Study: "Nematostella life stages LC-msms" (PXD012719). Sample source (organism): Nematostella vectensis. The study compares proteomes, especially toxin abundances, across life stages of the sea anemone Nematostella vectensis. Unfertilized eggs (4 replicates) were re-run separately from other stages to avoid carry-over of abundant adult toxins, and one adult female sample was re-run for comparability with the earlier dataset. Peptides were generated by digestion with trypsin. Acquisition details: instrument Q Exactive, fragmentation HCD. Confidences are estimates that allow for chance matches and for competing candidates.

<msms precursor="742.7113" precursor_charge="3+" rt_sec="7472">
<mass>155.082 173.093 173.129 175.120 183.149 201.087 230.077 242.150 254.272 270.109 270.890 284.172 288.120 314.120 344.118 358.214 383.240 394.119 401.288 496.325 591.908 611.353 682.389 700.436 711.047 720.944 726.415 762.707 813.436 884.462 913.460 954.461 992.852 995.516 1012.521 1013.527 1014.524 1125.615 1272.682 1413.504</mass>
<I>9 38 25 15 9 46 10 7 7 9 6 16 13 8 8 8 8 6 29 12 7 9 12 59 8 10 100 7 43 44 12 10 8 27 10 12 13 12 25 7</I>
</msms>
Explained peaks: [(284.172, "y2"), (383.240, "y3"), (496.325, "y4"), (611.353, "y5"), (682.389, "y6"), (813.436, "y7"), (884.462, "y8"), (1012.521, "y9"), (1125.615, "y10"), (1272.682, "y11"), (913.460, "y16 2+"), (1013.527, "y18 2+"), (201.087, "b2"), (288.120, "b3"), (954.461, "b9"), (995.516, "y9-NH3"), (270.109, "b3-H2O"), (173.093, "a2"), (230.077, "int(ND)"), (242.150, "int(IQ)"), (344.118, "int(NDN)"), (358.214, "int(PIF)")]
Candidate: AESLNDNPIFIQAMADIVHK, probability 0.99
Elemental formula: C98H156N26O31S | Explained intensity: 54% | Backbone bonds with an ion: 13 of 19 | Neutral mass: 2225.112 Da | Stretches of unproven order: A1-E2, N5-I9, H19-K20